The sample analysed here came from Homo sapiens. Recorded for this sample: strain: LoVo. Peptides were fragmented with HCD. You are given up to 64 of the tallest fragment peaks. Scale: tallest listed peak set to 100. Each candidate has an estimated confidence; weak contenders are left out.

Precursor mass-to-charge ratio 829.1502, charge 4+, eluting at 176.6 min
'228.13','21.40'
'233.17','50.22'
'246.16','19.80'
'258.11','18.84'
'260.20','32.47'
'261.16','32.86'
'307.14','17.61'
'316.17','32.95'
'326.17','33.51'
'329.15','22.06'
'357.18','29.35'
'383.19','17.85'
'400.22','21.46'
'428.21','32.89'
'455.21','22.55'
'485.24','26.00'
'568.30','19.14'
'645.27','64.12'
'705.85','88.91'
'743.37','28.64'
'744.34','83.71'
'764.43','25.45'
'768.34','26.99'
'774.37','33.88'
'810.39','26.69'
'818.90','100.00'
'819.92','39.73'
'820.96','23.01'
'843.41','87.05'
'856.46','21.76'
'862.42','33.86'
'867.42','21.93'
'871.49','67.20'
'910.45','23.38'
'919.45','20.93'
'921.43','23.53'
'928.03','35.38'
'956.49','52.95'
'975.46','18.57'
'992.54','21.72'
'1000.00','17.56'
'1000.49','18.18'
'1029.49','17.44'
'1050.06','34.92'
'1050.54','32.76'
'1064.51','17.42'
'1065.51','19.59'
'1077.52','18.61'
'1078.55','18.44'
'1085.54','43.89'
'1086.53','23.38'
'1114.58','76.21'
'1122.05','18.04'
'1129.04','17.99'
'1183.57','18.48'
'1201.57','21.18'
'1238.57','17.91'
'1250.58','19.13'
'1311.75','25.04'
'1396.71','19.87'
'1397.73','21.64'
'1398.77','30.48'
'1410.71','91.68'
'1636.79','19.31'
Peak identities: 485.24 [y(5)+], 645.27 [y(6)+ +C[+57.0215]], 744.34 [y(7)+ +V], 843.41 [y(8)+ +V], 956.49 [y(9)+ +I], 1085.54 [y(10)+ +E], 400.22 [y(11)+++ +L], 1410.71 [y(13)+ +PD], 705.85 [y(13)++], 1636.79 [y(15)+ +PE], 818.90 [y(15)++], 862.42 [y(16)++ +S], 919.45 [y(17)++ +N], 428.21 [b(5)+], 743.37 [b(8)+ +PAF], 856.46 [b(9)+ +L], 1201.57 [b(12)+ +SEE], 810.39 [y(15)-NH3++], 910.45 [y(17)-H2O++], 1183.57 [b(12)-H2O+], 228.13 [int AVG], 233.17 [int FL-CO], 261.16 [int FL], 316.17 [int PAF], 326.17 [int PDL], 357.18 [int AVGE], 383.19 [int VGEP], 455.21 [int EPDL], 568.30 [int PDLEI]
Sequence: AAVGEPAFLSEEFQNSPEPDLEIVVC[+57.0215]SGHGK (99%)
Mods: carbamidomethylation on C26 | Molecular formula: C145H221N37O50S | Share of listed intensity explained: 56% | Observed mass: 3312.572 Da | Residues the ladder does not order: A1-E5, P6-F8, S10-E12, F13-Q14, P17-E18, P19-D20, S27-K31